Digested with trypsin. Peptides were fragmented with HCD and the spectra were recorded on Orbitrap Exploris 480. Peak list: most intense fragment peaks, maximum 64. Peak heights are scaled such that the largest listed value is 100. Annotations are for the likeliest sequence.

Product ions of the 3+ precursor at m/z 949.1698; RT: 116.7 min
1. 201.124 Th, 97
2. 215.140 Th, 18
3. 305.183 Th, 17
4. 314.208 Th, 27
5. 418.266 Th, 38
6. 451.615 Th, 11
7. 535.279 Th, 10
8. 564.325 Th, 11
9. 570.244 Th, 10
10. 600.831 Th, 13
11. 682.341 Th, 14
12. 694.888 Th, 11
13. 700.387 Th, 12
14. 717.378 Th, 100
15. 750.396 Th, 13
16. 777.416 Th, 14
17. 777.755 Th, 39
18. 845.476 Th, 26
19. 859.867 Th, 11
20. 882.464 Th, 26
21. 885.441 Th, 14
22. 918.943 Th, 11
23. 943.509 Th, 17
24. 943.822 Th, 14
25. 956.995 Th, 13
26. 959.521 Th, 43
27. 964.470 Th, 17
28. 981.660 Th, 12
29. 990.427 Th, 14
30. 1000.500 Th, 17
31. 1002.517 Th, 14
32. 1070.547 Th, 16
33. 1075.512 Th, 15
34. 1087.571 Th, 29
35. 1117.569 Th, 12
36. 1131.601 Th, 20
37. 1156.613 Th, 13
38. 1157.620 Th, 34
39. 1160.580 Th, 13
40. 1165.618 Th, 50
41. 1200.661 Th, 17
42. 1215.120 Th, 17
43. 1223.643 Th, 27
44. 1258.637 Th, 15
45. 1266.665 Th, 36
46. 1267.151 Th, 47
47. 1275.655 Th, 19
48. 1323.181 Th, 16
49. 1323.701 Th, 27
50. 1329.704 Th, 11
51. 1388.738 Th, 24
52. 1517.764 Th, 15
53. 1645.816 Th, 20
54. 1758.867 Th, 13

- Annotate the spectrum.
  y3 305.18
y4 418.27
y7 717.38
y8 845.48
y9 959.52
y10 1087.57
y11 1200.66
y11^2 600.83
y20^2 1165.62
y22^2 1266.67
y23^2 1323.18
y23^3 882.46
b2 201.12
b3 314.21
b11 1275.66
b12 1388.74
b12^2 694.89
b13 1517.76
b14 1645.82
y10-NH3 1070.55
y10-H2O^2 535.28
y14-NH3^2 777.42
y20-H2O^2 1156.61
b11-NH3 1258.64
b13-H2O^2 750.40
parent-NH3^3 943.51

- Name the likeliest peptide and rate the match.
  1. SLLSDPTYRELIEQLQNKPSDLGTK 0.99